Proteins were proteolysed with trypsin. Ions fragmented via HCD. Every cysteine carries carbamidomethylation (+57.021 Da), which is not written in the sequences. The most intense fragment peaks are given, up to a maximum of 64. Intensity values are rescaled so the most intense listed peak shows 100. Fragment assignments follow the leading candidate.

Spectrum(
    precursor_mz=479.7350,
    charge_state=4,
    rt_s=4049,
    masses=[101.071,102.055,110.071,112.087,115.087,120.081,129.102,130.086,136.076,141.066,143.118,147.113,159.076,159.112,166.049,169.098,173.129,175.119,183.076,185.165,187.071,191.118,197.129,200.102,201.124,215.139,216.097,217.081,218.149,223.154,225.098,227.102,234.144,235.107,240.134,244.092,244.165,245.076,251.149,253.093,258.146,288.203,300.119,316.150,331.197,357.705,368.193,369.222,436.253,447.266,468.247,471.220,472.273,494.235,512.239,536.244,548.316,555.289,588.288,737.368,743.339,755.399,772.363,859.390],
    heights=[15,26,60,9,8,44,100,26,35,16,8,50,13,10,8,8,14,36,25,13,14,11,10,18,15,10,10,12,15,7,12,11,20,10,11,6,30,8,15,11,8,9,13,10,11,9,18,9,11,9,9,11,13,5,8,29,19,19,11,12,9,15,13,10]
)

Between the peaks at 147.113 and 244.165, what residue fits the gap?
Here the gap is 97.052, a match for proline (P) with its residue mass of 97.053.

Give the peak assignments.
101.071 is imm. Q; 102.055 is imm. E; 110.071 is imm. H; 120.081 is imm. F; 129.102 is y1-18; 130.086 is y1-17; 147.113 is y1; 183.076 is b2-17; 200.102 is b2; 244.165 is y2; 331.197 is y3; 555.289 is y5; 737.368 is y13^2; 755.399 is y7

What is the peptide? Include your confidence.
AQNEFKDEAQSLSHSPK
How sure: 0.99

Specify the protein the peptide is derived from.
PDZ domain-containing protein 8 (PDZD8, Q8NEN9), residues 507 to 523.

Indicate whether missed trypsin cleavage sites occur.
Uncut after K6; total 1.

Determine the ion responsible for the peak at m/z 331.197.
The annotation at m/z 331.197 is y3, which stands for the last 3 residues (SPK), charge 1+.